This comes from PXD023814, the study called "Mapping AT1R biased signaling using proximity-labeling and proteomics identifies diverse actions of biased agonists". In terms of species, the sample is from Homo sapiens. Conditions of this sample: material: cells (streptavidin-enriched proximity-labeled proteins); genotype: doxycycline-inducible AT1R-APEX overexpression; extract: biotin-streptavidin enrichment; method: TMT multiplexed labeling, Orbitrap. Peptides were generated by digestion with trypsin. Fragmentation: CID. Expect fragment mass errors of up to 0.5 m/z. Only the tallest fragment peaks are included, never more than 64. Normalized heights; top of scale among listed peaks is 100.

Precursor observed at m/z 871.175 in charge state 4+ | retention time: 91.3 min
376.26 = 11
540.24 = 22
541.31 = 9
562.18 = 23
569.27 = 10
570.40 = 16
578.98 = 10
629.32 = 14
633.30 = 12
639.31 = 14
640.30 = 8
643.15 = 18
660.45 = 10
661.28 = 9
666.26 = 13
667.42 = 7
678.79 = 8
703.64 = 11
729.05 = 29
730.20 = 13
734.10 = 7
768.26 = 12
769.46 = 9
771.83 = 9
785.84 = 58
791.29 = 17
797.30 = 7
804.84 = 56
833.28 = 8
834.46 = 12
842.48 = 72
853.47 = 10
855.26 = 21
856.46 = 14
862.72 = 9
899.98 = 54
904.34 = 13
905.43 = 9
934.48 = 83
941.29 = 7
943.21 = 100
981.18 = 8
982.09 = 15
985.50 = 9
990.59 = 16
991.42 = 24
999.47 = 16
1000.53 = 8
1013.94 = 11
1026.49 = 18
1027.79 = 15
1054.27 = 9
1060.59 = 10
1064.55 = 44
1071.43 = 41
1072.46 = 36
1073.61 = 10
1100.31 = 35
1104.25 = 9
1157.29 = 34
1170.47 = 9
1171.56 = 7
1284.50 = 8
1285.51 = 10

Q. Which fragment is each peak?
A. 540.24: y(4), 541.31: y(4) 13C, 578.98: b(8)²⁺, 639.31: y(5), 640.30: y(5) 13C, 660.45: b(4), 729.05: b(11)²⁺, 768.26: y(6), 785.84: b(12)²⁺, 791.29: b(5), 855.26: y(7), 904.34: b(6), 905.43: b(6) 13C, 943.21: b(15)²⁺, 990.59: b(16)-H2O²⁺, 999.47: b(16)²⁺, 1013.94: y(18)²⁺, 1071.43: y(9), 1072.46: y(9) 13C, 1170.47: y(10), 1171.56: y(10) 13C

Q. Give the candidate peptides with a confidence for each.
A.
1. (tmt)-DLAMMIHDQGDLIDSIEANVESSEVHVER (high)

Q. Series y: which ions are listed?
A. y4, y5, y6, y7, y9, y10 and y18.

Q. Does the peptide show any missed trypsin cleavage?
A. Zero.

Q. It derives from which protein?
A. Syntaxin-12 (STX12, Q86Y82), residues 204 to 232.